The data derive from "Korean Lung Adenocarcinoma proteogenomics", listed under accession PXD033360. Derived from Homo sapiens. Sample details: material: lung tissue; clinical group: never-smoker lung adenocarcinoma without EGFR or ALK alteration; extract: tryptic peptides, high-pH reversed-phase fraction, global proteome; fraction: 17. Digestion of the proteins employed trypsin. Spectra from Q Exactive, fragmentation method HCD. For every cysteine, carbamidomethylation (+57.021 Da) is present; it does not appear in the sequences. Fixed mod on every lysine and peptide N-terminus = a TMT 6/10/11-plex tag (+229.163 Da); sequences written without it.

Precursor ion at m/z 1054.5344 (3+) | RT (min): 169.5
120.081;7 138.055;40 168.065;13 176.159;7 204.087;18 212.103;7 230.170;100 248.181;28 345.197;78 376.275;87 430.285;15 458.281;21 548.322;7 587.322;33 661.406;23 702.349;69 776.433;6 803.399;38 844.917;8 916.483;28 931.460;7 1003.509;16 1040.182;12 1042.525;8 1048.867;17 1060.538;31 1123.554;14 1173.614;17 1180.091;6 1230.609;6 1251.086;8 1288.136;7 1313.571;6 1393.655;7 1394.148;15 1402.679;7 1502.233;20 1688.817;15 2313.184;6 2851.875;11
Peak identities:
120.081	imm. F
230.170	whole tag
345.197	b1+
376.275	y1+
430.285	a2+
458.281	b2+
548.322	y3+
587.322	b3+
661.406	y4+
702.349	b4+
776.433	y5+
803.399	b5+
844.917	y13++
916.483	b6+
1003.509	b7+
1042.525	b8-H2O+
1048.867	prec-NH3+++
1060.538	b8+
1123.554	y19++
1173.614	b9+
1180.091	y20++
1230.609	y21++
1251.086	b21++
1288.136	y22++
1393.655	b24++
1394.148	b24++ 13C
1688.817	y13+
Best hit: DIEDTLSGIQTAGCGSTFFRDLGDK, high, 99%
Modifications: only the fixed ones
Precursor mass error: +1.9 ppm
Intensity explained: 79%
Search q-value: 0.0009
From protein: Calcium uptake protein 2, mitochondrial (MICU2, Q8IYU8)
Species: Homo sapiens